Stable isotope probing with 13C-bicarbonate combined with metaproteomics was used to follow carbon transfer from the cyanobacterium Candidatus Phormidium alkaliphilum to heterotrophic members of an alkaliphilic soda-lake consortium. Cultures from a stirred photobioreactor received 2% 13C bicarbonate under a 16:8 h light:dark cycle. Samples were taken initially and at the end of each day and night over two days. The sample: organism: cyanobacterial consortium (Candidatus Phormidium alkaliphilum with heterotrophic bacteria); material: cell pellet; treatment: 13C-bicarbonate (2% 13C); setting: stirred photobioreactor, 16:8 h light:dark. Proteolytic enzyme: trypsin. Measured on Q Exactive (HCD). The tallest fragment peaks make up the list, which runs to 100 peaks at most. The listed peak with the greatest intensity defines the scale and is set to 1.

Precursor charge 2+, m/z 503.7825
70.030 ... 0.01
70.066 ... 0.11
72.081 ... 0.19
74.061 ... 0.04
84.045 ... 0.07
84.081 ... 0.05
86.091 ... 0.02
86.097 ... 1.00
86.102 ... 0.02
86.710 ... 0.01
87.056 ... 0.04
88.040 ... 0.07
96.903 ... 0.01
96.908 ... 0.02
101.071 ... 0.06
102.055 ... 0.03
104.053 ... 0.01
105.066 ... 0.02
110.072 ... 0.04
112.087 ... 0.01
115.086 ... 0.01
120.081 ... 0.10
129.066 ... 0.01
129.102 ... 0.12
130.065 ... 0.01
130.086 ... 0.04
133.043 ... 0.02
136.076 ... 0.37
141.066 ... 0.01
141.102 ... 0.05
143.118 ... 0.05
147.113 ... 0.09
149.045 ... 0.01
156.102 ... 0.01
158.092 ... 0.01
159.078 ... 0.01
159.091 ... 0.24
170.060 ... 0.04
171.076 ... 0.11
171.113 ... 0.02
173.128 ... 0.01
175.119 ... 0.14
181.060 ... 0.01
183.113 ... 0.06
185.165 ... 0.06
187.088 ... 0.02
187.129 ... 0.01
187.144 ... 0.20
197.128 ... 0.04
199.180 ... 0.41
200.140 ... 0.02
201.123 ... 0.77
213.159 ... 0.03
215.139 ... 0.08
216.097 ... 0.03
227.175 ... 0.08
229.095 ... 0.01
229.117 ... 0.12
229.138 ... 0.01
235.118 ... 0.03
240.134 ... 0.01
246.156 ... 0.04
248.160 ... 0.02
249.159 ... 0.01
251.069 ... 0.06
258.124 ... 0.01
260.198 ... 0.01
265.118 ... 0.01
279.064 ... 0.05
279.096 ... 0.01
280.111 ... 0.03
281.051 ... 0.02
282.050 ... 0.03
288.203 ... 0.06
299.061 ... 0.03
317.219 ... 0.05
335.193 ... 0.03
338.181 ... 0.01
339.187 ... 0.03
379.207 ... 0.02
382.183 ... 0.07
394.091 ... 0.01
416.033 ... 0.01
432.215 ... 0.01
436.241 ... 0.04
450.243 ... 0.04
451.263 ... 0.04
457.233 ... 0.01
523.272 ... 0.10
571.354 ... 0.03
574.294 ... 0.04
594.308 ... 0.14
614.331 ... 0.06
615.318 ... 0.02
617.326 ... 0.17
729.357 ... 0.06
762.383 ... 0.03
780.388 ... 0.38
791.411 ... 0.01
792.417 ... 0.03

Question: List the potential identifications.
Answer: LLWASTSTK
Assignment confidence: 99%

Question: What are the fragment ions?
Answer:
* 74.061 = Imm-T
* 84.081 = Imm-K-17
* 86.097 = Imm-L/I
* 129.102 = y1-18
* 130.086 = y1-17
* 147.113 = y1
* 159.091 = Imm-W
* 199.180 = a2
* 227.175 = b2
* 248.160 = y2
* 335.193 = y3
* 382.183 = y7-17^2
* 436.241 = y4
* 523.272 = y5
* 594.308 = y6
* 762.383 = y7-18
* 780.388 = y7

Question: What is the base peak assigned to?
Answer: The annotation at m/z 86.097 is Imm-L/I, which stands for the immonium ion of leucine or isoleucine.

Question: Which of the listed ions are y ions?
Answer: y1, y2, y3, y4, y5, y6 and y7.

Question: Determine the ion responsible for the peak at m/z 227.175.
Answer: Ion b2 is the peak at m/z 227.175: the first 2 residues (LL), charge 1+.